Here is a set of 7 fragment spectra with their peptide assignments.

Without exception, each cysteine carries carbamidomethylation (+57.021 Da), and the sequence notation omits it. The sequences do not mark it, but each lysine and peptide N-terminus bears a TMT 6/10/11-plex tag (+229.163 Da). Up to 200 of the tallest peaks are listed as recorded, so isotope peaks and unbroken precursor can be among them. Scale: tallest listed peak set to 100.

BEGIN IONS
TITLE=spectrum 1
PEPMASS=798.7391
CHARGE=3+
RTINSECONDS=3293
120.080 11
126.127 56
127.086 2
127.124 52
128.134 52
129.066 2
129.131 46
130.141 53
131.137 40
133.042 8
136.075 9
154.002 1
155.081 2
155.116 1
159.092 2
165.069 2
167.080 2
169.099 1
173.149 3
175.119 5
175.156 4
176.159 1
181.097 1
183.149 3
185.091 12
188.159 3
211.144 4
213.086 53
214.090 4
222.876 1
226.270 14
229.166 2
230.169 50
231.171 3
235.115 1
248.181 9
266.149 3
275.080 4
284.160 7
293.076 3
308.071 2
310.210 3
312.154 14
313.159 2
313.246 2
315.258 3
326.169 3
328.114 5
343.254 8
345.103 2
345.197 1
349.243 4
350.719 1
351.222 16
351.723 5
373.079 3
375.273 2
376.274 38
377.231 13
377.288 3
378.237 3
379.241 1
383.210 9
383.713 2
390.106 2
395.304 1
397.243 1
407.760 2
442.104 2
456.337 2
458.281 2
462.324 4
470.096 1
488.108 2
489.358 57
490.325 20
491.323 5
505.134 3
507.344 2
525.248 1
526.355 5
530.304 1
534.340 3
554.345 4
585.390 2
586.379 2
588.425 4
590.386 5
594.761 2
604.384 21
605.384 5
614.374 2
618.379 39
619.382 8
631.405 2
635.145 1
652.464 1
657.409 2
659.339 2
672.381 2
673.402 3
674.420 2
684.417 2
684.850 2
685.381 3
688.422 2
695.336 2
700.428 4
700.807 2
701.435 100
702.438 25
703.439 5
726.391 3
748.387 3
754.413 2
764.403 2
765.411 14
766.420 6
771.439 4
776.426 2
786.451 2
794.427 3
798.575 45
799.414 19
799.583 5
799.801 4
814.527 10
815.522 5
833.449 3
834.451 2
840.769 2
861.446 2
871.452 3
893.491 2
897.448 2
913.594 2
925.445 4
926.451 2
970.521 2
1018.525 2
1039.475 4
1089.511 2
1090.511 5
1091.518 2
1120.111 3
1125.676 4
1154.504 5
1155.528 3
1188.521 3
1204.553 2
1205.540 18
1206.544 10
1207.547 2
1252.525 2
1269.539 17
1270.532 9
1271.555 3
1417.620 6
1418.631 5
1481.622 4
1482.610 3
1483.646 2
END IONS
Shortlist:
1. FLQM[Oxidation]CNDDPDVLPDLK (99%)
Elemental formula: C99[13C]8H170N22[15N]2O33S2 | Share of listed intensity explained: 76% | Neutral mass: 2393.195 Da
Ions assigned: 376.274 y1, 489.358 y2, 604.384 y3, 701.435 y4, 351.222 y4(2+), 814.527 y5, 407.760 y5(2+), 913.594 y6, 1125.676 y8, 377.231 b1, 490.325 b2, 618.379 b3, 765.411 b4, 925.445 b5, 1039.475 b6, 1154.504 b7, 1269.539 b8, 1481.622 b10, 586.379 y3-H2O, 684.417 y4-NH3, 726.391 y11-H2O(2+), 748.387 b4-NH3, 861.446 b5-CH4SO, 1090.511 b7-CH4SO, 1205.540 b8-CH4SO, 1252.525 b8-NH3, 1417.620 b10-CH4SO, 349.243 a1, 462.324 a2, 590.386 a3, 897.448 a5, 183.149 internal-LP-CO, 185.091 internal-DP-CO, 211.144 internal-LP, 213.086 internal-DP, 275.080 internal-CN, 308.071 internal-M[Oxidation]C, 310.210 internal-VLP, 312.154 internal-PDV, 326.169 internal-LPD, 328.114 internal-DDP, 345.103 internal-NDD, 390.106 internal-CND, 505.134 internal-CNDD, 120.080 imm F, 133.042 imm C(cam), 230.169 cleaved tag, 126.127 reporter, 127.124 reporter, 128.134 reporter, 129.131 reporter, 130.141 reporter, 131.137 reporter, 214.090 internal-DP iso1, 231.171 cleaved tag iso1, 313.159 internal-PDV iso1, 351.723 y4(2+) iso1, 378.237 b1 iso1, 379.241 b1 iso2, 605.384 y3 iso1, 619.382 b3 iso1, 702.438 y4 iso1, 703.439 y4 iso2, 766.420 b4 iso1, 926.451 b5 iso1, 1091.518 b7-CH4SO iso1, 1206.544 b8-CH4SO iso1, 1207.547 b8-CH4SO iso2, 1270.532 b8 iso1, 1418.631 b10-CH4SO iso1

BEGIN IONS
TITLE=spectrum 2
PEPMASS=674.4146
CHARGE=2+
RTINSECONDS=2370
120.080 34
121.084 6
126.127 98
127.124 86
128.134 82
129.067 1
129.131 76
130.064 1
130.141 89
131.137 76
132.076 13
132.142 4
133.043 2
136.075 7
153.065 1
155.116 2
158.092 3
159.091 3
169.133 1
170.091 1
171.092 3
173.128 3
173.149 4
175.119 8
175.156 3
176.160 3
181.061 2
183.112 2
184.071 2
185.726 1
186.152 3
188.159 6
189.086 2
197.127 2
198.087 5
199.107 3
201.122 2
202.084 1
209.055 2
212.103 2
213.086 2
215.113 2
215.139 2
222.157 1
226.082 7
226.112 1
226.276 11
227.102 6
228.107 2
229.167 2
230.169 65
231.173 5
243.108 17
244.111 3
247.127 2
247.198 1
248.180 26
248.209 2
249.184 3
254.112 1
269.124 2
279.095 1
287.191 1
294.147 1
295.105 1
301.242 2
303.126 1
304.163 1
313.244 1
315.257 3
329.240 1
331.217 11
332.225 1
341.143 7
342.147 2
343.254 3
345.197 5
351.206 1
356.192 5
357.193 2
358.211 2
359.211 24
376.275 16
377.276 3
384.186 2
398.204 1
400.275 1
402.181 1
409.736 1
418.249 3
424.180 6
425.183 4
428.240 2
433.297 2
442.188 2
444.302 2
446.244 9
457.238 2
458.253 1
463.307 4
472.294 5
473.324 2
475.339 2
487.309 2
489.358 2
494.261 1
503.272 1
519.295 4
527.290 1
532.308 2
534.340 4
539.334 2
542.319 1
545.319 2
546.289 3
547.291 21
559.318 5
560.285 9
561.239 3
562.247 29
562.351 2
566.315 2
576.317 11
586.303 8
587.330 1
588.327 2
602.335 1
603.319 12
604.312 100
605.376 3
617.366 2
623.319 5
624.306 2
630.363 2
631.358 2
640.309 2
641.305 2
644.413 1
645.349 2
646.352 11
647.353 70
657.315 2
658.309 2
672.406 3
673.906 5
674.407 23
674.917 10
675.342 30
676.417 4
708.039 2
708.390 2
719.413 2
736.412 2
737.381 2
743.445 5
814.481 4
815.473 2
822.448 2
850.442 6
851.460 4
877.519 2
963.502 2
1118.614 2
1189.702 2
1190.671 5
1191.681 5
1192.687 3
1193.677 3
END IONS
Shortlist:
1. EISLAAASK (90%)
Elemental formula: C54[13C]8H108N12[15N]2O18 | Share of listed intensity explained: 49% | Neutral mass: 1346.815 Da
Ions assigned: 376.275 y1, 463.307 y2, 534.340 y3, 605.376 y4, 676.417 y5, 359.211 b1, 472.294 b2, 559.318 b3, 672.406 b4, 743.445 b5, 814.481 b6, 331.217 a1, 444.302 a2, 644.413 a4, 674.407 p(2+), 230.169 cleaved tag, 126.127 reporter, 127.124 reporter, 128.134 reporter, 129.131 reporter, 130.141 reporter, 131.137 reporter, 132.142 reporter iso1, 231.173 cleaved tag iso1, 377.276 y1 iso1

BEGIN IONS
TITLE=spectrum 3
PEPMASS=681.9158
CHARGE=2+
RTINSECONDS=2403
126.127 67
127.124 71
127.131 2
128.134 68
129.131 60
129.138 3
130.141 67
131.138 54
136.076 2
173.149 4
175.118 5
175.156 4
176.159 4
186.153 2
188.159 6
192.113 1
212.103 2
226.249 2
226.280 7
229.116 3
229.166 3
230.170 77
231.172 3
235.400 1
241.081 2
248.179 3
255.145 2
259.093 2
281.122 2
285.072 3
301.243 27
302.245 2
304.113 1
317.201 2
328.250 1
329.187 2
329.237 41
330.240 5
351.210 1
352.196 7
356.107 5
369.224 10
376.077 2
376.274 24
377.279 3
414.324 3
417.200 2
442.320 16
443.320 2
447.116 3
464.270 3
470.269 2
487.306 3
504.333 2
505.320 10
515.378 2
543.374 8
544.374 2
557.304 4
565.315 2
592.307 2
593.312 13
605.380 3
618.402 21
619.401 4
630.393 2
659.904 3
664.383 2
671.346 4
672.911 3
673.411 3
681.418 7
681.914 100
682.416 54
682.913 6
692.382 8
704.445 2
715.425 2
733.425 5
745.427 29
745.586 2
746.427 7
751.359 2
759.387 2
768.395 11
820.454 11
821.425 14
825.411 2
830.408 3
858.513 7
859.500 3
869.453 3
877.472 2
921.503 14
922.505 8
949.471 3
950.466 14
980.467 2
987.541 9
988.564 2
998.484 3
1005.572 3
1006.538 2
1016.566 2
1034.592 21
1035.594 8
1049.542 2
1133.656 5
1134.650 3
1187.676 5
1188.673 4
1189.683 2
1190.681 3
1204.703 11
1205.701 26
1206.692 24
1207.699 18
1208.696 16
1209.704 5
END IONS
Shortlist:
1. VLTSDIEK (99%)
Elemental formula: C55[13C]8H109N11[15N]2O19 | Share of listed intensity explained: 73% | Neutral mass: 1361.817 Da
Ions assigned: 376.274 y1, 505.320 y2, 618.402 y3, 733.425 y4, 820.454 y5, 921.503 y6, 1034.592 y7, 329.237 b1, 442.320 b2, 543.374 b3, 630.393 b4, 745.427 b5, 858.513 b6, 987.541 b7, 487.306 y2-H2O, 715.425 y4-H2O, 1016.566 y7-H2O, 301.243 a1, 414.324 a2, 515.378 a3, 672.911 p-H2O(2+), 681.914 p(2+), 229.116 internal-DI, 304.113 internal-TSD, 230.170 cleaved tag, 126.127 reporter, 127.124 reporter, 127.131 reporter, 128.134 reporter, 129.131 reporter, 129.138 reporter, 130.141 reporter, 131.138 reporter, 231.172 cleaved tag iso1, 302.245 a1 iso1, 330.240 b1 iso1, 377.279 y1 iso1, 443.320 b2 iso1, 544.374 b3 iso1, 619.401 y3 iso1, 673.411 p-H2O(2+) iso1, 682.416 p(2+) iso1, 682.913 p(2+) iso2, 746.427 b5 iso1, 922.505 y6 iso1, 1035.594 y7 iso1

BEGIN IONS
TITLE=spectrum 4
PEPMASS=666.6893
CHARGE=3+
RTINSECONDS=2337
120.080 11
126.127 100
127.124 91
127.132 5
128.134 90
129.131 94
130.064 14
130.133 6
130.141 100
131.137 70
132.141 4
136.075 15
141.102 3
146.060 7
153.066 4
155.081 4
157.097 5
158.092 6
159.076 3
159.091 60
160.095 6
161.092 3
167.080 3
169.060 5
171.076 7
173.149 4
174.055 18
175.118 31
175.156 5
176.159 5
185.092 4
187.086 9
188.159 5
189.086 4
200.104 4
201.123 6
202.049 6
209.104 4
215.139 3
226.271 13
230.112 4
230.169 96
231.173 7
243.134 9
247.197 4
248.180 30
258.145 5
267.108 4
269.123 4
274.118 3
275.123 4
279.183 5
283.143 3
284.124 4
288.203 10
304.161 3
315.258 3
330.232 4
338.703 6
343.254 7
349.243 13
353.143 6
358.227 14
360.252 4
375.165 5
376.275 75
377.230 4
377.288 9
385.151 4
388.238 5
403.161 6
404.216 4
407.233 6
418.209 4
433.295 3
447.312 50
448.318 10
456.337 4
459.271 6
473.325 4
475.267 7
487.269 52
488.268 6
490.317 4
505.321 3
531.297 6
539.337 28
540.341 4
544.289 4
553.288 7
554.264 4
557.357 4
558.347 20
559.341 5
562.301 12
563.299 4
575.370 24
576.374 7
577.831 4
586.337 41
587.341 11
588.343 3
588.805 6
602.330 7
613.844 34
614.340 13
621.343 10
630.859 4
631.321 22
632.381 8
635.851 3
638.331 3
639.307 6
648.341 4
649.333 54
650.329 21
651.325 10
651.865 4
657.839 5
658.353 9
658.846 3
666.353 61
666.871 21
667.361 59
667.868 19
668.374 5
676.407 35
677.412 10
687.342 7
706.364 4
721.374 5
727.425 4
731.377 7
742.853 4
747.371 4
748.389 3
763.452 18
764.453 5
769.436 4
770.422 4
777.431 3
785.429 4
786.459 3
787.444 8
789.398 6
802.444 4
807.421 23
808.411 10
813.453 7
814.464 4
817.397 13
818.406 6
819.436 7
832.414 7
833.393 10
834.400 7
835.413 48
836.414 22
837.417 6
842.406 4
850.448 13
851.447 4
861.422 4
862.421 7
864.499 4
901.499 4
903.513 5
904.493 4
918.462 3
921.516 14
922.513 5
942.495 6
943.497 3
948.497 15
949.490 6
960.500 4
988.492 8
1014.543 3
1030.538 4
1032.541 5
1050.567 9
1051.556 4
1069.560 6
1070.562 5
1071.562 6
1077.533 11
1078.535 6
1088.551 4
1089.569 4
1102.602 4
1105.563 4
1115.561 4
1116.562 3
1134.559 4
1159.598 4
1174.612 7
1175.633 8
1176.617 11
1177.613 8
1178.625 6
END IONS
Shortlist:
1. SASSSWLEGTSTQAK (99%)
Elemental formula: C80[13C]8H142N20[15N]2O30 | Share of listed intensity explained: 50% | Neutral mass: 1997.046 Da
Ions assigned: 376.275 y1, 447.312 y2, 575.370 y3, 763.452 y5, 864.499 y6, 921.516 y7, 1050.567 y8, 388.238 b2, 475.267 b3, 562.301 b4, 649.333 b5, 835.413 b6, 948.497 b7, 1077.533 b8, 1134.559 b9, 557.357 y3-H2O, 558.347 y3-NH3, 903.513 y7-H2O, 904.493 y7-NH3, 1032.541 y8-H2O, 544.289 b4-H2O, 631.321 b5-H2O, 817.397 b6-H2O, 621.343 a5, 807.421 a6, 159.091 imm W, 230.169 cleaved tag, 126.127 reporter, 127.124 reporter, 127.132 reporter, 128.134 reporter, 129.131 reporter, 130.133 reporter, 130.141 reporter, 131.137 reporter, 132.141 reporter iso1, 160.095 imm W iso1, 231.173 cleaved tag iso1, 448.318 y2 iso1, 576.374 y3 iso1, 764.453 y5 iso1, 818.406 b6-H2O iso1, 836.414 b6 iso1, 837.417 b6 iso2, 922.513 y7 iso1, 1078.535 b8 iso1

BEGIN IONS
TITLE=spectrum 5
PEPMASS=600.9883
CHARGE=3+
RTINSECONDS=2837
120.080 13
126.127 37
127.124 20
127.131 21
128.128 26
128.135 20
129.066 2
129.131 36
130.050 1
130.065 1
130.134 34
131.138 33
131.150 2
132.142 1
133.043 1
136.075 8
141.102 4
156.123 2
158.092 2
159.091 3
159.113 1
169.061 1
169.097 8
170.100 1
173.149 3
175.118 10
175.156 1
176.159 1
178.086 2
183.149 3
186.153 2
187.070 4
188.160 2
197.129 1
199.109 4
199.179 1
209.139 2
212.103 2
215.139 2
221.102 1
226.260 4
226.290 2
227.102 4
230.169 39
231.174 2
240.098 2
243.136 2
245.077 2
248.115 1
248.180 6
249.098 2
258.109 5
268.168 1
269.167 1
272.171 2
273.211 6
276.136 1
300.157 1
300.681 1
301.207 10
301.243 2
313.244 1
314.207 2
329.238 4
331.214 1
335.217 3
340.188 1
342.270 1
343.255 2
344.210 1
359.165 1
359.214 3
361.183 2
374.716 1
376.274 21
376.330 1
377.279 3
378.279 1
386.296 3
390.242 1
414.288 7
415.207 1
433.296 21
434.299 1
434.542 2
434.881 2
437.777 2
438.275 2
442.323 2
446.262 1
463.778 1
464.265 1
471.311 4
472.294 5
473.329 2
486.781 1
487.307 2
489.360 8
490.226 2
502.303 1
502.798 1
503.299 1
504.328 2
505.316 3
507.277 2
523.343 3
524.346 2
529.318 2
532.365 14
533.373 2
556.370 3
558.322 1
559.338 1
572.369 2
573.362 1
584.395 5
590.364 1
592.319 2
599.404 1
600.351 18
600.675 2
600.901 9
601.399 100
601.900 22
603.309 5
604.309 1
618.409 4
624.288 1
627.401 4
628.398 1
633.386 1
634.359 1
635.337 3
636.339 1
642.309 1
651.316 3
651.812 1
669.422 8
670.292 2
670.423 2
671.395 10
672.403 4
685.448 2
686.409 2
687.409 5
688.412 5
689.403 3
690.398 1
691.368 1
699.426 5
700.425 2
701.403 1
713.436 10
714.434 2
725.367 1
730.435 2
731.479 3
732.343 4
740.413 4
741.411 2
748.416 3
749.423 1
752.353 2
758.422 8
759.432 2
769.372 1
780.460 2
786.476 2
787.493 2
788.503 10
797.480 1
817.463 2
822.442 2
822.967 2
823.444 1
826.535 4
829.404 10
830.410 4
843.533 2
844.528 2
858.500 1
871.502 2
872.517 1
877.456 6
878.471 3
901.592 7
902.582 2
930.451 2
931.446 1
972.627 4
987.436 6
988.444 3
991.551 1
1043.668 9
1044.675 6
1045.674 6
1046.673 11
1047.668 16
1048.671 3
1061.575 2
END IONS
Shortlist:
1. VLNDSLTPEIEADR (90%)
Elemental formula: C74[13C]4H130N19[15N]O28 | Share of listed intensity explained: 36% | Neutral mass: 1799.943 Da
Ions assigned: 175.118 y1, 361.183 y3, 490.226 y4, 603.309 y5, 732.343 y6, 829.404 y7, 415.207 y7(2+), 930.451 y8, 329.238 b1, 442.323 b2, 556.370 b3, 671.395 b4, 758.422 b5, 871.502 b6, 158.092 y1-NH3, 740.413 b5-H2O, 301.243 a1, 230.169 cleaved tag, 126.127 reporter, 127.124 reporter, 127.131 reporter, 128.128 reporter, 128.135 reporter, 129.131 reporter, 130.134 reporter, 131.138 reporter, 131.150 reporter, 132.142 reporter iso1, 231.174 cleaved tag iso1, 604.309 y5 iso1, 672.403 b4 iso1, 741.411 b5-H2O iso1, 830.410 y7 iso1

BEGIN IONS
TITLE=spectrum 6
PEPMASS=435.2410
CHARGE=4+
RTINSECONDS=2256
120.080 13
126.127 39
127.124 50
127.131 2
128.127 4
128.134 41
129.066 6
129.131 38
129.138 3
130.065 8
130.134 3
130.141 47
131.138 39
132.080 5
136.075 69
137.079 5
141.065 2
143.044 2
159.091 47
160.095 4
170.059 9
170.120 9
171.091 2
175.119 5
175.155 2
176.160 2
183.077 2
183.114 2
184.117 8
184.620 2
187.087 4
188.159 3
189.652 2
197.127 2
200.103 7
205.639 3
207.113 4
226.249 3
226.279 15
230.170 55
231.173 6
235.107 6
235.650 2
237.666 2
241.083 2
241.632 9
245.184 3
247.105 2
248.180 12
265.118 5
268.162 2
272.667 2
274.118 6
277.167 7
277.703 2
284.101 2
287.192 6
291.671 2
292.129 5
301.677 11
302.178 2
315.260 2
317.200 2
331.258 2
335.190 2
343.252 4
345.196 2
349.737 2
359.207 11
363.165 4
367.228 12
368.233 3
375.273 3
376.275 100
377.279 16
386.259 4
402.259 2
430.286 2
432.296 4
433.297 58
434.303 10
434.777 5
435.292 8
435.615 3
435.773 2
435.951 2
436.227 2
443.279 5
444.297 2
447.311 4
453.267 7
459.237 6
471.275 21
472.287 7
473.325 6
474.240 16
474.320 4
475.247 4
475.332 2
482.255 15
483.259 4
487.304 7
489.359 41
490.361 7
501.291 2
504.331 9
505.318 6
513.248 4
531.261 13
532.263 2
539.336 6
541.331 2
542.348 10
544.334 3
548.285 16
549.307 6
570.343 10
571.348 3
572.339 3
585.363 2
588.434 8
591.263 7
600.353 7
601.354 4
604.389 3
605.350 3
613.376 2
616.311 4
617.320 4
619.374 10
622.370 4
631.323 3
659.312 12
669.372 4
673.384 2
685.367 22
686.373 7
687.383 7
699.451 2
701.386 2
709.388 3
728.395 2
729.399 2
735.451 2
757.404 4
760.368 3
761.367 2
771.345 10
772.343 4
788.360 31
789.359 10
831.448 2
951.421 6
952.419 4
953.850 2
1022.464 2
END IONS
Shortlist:
1. EDGQEYAQVIK (99%)
Elemental formula: C71[13C]8H126N16[15N]2O25 | Share of listed intensity explained: 51% | Neutral mass: 1736.935 Da
Ions assigned: 376.275 y1, 489.359 y2, 245.184 y2(2+), 588.434 y3, 359.207 b1, 474.240 b2, 531.261 b3, 659.312 b4, 788.360 b5, 951.421 b6, 1022.464 b7, 699.451 y4-NH3, 513.248 b3-H2O, 771.345 b5-NH3, 631.323 a4, 760.368 a5, 363.165 internal-YAQ, 136.075 imm Y, 230.170 cleaved tag, 126.127 reporter, 127.124 reporter, 127.131 reporter, 128.127 reporter, 128.134 reporter, 129.131 reporter, 129.138 reporter, 130.134 reporter, 130.141 reporter, 131.138 reporter, 137.079 imm Y iso1, 231.173 cleaved tag iso1, 377.279 y1 iso1, 475.247 b2 iso1, 490.361 y2 iso1, 532.263 b3 iso1, 761.367 a5 iso1, 772.343 b5-NH3 iso1, 789.359 b5 iso1, 952.419 b6 iso1

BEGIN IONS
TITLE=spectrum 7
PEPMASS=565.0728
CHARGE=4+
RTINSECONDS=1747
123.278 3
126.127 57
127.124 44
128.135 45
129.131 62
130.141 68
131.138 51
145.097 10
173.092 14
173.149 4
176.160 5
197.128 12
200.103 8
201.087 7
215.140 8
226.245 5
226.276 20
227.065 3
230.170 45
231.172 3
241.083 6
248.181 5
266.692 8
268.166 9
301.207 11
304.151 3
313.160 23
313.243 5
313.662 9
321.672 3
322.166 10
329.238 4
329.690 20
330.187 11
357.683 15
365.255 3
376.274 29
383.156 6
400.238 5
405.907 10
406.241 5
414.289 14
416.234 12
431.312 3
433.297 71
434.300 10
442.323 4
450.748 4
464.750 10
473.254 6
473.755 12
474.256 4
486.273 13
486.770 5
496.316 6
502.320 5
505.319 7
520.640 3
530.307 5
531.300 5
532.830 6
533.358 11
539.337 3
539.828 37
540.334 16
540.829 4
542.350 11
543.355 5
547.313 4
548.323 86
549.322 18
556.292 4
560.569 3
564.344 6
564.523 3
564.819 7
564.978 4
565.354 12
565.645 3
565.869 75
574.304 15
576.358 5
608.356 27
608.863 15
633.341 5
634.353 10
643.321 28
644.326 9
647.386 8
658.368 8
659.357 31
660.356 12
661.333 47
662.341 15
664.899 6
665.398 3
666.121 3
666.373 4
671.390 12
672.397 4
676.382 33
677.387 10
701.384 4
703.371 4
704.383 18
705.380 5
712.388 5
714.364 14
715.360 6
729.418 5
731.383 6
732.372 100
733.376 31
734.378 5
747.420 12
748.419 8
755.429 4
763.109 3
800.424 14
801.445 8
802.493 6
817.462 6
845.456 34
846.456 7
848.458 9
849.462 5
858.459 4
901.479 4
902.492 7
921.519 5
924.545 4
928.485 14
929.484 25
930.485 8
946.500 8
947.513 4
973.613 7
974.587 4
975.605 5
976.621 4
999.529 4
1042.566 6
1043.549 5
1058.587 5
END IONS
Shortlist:
1. ALQEEELHSKEEK (99%)
Elemental formula: C90[13C]12H168N21[15N]3O32 | Share of listed intensity explained: 35% | Neutral mass: 2256.262 Da
Ions assigned: 376.274 y1, 505.319 y2, 634.353 y3, 496.316 y4(2+), 539.828 y5(2+), 608.356 y6(2+), 405.907 y6(3+), 664.899 y7(2+), 729.418 y8(2+), 858.459 y10(2+), 301.207 b1, 414.289 b2, 542.350 b3, 671.390 b4, 800.424 b5, 929.484 b6, 1042.566 b7, 973.613 y4-H2O, 974.587 y4-NH3, 901.479 a6, 560.569 p-H2O(4+), 230.170 cleaved tag, 126.127 reporter, 127.124 reporter, 128.135 reporter, 129.131 reporter, 130.141 reporter, 131.138 reporter, 231.172 cleaved tag iso1, 406.241 y6(3+) iso1, 540.334 y5(2+) iso1, 543.355 b3 iso1, 608.863 y6(2+) iso1, 665.398 y7(2+) iso1, 672.397 b4 iso1, 930.485 b6 iso1

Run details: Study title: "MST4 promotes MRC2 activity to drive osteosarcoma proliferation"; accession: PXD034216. Sample organism: Homo sapiens. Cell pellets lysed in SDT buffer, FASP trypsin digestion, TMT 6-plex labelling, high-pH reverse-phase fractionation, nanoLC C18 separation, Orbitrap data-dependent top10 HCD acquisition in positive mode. Sample details: strain: SaOS-2; material: osteosarcoma cells; tmt mix: MST4 overexpression and empty vector control, three replicates each. Proteins were cut into peptides with trypsin. Acquisition: HCD on Orbitrap Fusion.